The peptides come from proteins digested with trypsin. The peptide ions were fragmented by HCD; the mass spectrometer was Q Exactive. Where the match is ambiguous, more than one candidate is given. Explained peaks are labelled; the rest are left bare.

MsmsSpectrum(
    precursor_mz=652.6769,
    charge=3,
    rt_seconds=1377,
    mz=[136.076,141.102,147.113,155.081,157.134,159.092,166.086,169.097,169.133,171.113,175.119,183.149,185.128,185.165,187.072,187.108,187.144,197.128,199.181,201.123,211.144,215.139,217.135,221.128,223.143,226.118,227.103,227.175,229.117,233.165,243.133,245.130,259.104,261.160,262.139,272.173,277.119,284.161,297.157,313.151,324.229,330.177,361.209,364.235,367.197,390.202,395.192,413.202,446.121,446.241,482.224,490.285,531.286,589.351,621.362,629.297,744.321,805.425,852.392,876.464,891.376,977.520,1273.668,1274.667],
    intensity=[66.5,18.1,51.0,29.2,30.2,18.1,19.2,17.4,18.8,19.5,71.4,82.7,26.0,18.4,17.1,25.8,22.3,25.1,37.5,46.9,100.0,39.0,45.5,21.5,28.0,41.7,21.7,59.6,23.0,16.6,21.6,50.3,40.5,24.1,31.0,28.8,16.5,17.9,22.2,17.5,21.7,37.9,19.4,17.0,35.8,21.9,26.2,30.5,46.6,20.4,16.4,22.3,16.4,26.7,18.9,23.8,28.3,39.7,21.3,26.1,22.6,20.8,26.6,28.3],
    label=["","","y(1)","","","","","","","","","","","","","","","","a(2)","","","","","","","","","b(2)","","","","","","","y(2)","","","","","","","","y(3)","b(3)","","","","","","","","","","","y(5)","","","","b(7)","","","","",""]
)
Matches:
- LLHPM[Oxidation]DEVAAIEFLVDK	0.90
Modified residues: oxidation on M5
Monoisotopic mass: 1955.0074 Da
Precursor mass error: +0.8 ppm
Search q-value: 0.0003